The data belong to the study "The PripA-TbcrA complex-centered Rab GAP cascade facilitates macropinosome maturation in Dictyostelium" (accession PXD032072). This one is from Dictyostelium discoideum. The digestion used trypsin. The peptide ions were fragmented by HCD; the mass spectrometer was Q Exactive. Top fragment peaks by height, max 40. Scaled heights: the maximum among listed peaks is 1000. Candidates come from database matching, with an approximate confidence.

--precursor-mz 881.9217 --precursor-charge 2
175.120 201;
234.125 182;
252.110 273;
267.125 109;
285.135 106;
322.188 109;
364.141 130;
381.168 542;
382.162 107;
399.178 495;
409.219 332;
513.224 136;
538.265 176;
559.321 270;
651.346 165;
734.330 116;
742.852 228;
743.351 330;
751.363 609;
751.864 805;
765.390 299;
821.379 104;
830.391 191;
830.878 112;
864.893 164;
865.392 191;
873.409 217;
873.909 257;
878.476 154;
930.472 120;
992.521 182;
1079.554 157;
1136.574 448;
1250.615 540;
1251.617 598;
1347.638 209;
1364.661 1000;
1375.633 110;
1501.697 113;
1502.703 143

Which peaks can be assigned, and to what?
175.120 (y1 +R), 322.188 (y2 +F), 409.219 (y3 +S), 538.265 (y4 +E), 651.346 (y5 +L), 765.390 (y6 +N), 878.476 (y7 +I), 992.521 (y8 +N), 1079.554 (y9 +S), 1136.574 (y10 +G), 1250.615 (y11 +N), 1364.661 (y12 +N), 751.363 (y13++ +H), 399.178 (b3 +NFH), 513.224 (b4 +N), 1347.638 (y12-NH3), 742.852 (y13-NH3++), 381.168 (b3-H2O), 234.125 (a2), 873.409 (prec-NH3++), 252.110 (internal HN), 285.135 (internal FH), 743.351 (y13-NH3++ M+1), 751.864 (y13++ M+1), 873.909 (prec-NH3++ M+1), 1251.617 (y11 M+1)

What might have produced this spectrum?
NFHNNGSNINLESFR (very high, 99%)

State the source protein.
PH domain-containing protein DDB_G0275795 (DDB_G0275795, Q1ZXL0), residues 468 to 482.

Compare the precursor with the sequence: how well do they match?
theoretical_mz=881.9164; error=+6.0 ppm.

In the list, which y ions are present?
y1, y2, y3, y4, y5, y6, y7, y8, y9, y10, y11, y12 and y13.